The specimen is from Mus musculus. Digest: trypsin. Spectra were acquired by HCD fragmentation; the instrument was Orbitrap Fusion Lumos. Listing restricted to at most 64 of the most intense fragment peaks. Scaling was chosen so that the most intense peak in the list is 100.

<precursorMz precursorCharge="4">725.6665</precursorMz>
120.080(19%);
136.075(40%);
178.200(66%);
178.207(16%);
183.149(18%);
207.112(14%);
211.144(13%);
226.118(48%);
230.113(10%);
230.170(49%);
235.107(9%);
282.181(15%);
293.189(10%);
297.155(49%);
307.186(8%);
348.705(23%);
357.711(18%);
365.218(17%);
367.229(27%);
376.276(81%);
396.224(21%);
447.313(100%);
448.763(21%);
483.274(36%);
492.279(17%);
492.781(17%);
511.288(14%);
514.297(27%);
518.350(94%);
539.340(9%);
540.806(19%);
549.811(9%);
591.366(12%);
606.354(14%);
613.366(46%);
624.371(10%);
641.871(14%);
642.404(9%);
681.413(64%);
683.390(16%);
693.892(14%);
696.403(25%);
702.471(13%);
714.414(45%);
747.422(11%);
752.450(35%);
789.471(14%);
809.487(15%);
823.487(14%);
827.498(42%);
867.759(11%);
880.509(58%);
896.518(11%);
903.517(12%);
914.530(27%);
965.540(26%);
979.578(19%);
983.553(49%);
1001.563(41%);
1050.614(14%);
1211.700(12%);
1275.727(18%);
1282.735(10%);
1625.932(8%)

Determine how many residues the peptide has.
The peptide has 24 residues.

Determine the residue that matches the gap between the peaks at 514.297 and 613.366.
With a residue mass of 99.068, valine (V) matches the gap of 99.069.

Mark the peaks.
376.276 → y(1)
447.313 → y(2)
518.350 → y(3)
681.413 → y(4)
752.450 → y(5)
823.487 → y(6)
880.509 → y(7)
979.578 → y(8)
1050.614 → y(9)
1275.727 → y(11)
367.229 → b(1)
514.297 → b(2)
613.366 → b(3)
307.186 → b(3)++
714.414 → b(4)
357.711 → b(4)++
827.498 → b(5)
914.530 → b(6)
1001.563 → b(7)
549.811 → b(8)++
1211.700 → b(9)
606.354 → b(9)++
1282.735 → b(10)
641.871 → b(10)++
696.403 → b(4)-H2O
348.705 → b(4)-H2O++
809.487 → b(5)-H2O
896.518 → b(6)-H2O
448.763 → b(6)-H2O++
983.553 → b(7)-H2O
492.279 → b(7)-H2O++
540.806 → b(8)-H2O++
683.390 → b(11)-H2O++
747.422 → b(12)-H2O++
183.149 → internal PL-CO
207.112 → internal AY-CO
211.144 → internal PL
226.118 → internal PQ
230.113 → internal TQ
235.107 → internal AY
282.181 → internal PLA
297.155 → internal PQA
396.224 → internal PQAV
511.288 → internal PLATQ
624.371 → internal PLATQI
120.080 → immonium F
136.075 → immonium Y
230.170 → whole tag
492.781 → b(7)-H2O++ isotope

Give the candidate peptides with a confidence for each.
(tmt)-HFVTISSPLATQIPQAVGAAYAAK(tmt) (confidence 0.99)

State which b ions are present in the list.
b1, b2, b3, b4, b5, b6, b7, b8, b9 and b10.

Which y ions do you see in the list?
y1, y2, y3, y4, y5, y6, y7, y8, y9 and y11.

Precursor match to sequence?
The calculated value is m/z 725.6666, and the resulting error is -0.1 ppm.

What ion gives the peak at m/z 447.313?
The peak at m/z 447.313 is assigned to y(2), which represents the last 2 residues (AK), charge 1+.